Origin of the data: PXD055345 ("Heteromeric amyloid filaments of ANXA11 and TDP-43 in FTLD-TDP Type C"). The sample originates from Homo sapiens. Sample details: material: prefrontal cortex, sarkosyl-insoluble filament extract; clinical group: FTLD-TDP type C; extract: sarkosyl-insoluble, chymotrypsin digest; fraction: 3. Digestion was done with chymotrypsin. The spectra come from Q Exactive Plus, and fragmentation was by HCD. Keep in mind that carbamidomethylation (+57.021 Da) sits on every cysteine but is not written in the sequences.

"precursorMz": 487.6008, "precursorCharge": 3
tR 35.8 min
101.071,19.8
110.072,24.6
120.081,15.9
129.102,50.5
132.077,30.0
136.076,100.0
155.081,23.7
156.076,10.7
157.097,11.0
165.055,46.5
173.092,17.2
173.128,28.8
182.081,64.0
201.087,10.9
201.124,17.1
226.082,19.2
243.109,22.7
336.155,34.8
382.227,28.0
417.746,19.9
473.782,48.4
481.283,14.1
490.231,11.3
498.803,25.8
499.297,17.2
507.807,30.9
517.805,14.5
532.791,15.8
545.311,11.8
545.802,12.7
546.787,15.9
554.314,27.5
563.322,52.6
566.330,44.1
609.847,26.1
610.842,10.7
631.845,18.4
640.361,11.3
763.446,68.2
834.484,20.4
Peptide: NQSPSLAPVKRTY
Confidence: 99%
PTMs: none | Chemical formula: C64H105N19O20 | Calculated mass: 1459.7783 Da | Precursor error: +1.5 ppm | Intensity explained: 48% | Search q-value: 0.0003 | Protein's organism: Homo sapiens | Residues whose order the peaks leave open: N1-Q2, S5-L6, P8-T12
Peak assignments:
| m/z | ion |
|---|---|
| 182.081 | y1 |
| 763.446 | y6 |
| 382.227 | y6^2 |
| 834.484 | y7 |
| 417.746 | y7^2 |
| 517.805 | y9^2 |
| 566.330 | y10^2 |
| 609.847 | y11^2 |
| 243.109 | b2 |
| 640.361 | b12^2 |
| 226.082 | b2-17 |
| 631.845 | b12-17^2 |
| 173.128 | SL-28 internal |
| 201.124 | SL internal |
| 101.071 | Imm-Q |
| 136.076 | Imm-Y |